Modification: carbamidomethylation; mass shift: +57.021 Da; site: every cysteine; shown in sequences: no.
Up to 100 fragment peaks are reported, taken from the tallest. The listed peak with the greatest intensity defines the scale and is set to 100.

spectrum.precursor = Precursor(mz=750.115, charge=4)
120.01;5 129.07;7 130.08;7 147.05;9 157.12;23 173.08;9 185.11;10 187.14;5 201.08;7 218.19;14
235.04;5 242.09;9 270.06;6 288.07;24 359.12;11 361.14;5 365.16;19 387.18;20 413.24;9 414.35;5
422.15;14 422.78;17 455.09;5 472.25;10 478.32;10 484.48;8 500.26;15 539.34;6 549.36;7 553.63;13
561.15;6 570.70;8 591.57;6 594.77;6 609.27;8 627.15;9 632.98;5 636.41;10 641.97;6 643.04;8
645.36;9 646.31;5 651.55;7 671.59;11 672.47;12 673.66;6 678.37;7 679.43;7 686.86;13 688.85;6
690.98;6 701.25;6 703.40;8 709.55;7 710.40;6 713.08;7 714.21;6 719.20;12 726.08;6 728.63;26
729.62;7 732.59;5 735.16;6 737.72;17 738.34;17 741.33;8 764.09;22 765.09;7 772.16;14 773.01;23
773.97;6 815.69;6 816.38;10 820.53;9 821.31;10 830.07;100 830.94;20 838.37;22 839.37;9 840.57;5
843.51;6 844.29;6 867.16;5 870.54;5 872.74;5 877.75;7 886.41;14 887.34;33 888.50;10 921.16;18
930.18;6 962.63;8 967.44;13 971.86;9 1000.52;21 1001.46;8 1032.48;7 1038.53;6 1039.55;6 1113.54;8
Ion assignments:
- 147.05: y1
- 218.19: y2
- 365.16: y3
- 478.32: y4
- 549.36: y5
- 678.37: y6
- 967.44: y8
- 1038.53: y9
- 185.11: b2
- 242.09: b3
- 701.25: b8
- 1032.48: b11
- 686.86: b15 2+
- 773.01: b17 2+
- 830.07: b18 2+
- 886.41: b19 2+
- 129.07: y1-H2O
- 130.08: y1-NH3
- 201.08: y2-NH3
- 764.09: b17-H2O 2+
- 921.16: b20-H2O 2+
- 157.12: a2
- 838.37: y7 or b9
- 120.01: Imm-F
Leading candidate: ALGATATDHGHPTAATANLSTAECEALFAK
ID confidence: high, 99%
Calculated mass: 2996.4298 Da | Intensity explained: 35% | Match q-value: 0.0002 | Protein match: Uronate isomerase (uxaC, A0A147I446) | Residues: 242-271 | Neutral mass: 2996.431 Da | Order taken from the database: A1-L2, A4-D8, H9-H11, P12-A15, T16-A17, S20-T21, E23-C24

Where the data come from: Organisms in this study: Rhizobium sp. Leaf68 and Sphingomonas sp. Leaf257. Peptides were produced with trypsin as the protease. The spectra come from Orbitrap Fusion, and fragmentation was by HCD. MS2 resolution: low (0.5 m/z tolerance).